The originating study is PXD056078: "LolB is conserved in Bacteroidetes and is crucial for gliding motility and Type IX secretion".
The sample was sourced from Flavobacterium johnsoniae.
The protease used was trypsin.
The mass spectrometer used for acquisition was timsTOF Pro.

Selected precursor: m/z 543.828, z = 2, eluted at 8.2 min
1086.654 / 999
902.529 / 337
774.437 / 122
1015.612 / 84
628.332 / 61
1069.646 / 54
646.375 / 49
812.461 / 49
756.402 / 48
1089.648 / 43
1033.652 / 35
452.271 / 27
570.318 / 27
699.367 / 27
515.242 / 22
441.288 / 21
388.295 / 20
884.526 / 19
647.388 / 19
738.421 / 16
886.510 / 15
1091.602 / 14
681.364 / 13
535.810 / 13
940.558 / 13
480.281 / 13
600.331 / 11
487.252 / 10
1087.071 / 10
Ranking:
* AIKQEEIKK (confidence 99%)
Theoretical neutral mass: 1085.6445 Da; Intensity explained: 81%; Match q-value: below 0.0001; Species: Flavobacterium johnsoniae; Neutral mass: 1085.641 Da
Peak assignments: y3 = 388.295, b4 = 441.288, b5 = 570.318, y5 = 646.375, b6-H2O = 681.364, b6 = 699.367, y6 = 774.437, b7 = 812.461, y7-H2O = 884.526, y7 = 902.529, b8 = 940.558, y8 = 1015.612, precursor = 1086.654